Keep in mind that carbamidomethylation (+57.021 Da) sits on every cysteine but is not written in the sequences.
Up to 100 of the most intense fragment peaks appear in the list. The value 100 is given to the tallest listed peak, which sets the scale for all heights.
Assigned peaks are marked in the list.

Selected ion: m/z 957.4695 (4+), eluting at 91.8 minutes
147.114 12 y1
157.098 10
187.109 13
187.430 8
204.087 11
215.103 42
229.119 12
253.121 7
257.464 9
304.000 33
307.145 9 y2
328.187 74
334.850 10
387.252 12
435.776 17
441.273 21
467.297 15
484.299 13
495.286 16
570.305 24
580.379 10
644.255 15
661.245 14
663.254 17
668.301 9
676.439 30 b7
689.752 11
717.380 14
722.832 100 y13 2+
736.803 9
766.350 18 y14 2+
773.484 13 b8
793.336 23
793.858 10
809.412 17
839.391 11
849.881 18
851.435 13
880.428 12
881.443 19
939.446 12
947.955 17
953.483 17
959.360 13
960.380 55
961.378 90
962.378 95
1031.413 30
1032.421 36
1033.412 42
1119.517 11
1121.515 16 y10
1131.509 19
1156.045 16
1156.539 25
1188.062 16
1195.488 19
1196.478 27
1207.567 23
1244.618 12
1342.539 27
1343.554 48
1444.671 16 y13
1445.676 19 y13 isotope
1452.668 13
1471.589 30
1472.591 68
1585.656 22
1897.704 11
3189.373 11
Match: APAPLLLPPPPPPPEPQSSEDPASPPEPQ[Deamidated]DLSSSVCK
Estimated confidence: very low
Observed mass: 3825.849 Da

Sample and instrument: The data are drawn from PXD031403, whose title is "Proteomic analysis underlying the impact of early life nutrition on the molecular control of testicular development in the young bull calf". The specimen is from Bos taurus. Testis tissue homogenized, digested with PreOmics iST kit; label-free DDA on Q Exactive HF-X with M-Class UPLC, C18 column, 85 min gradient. Sample details: material: testes parenchyma. Peptides were produced with trypsin as the protease. These are HCD spectra.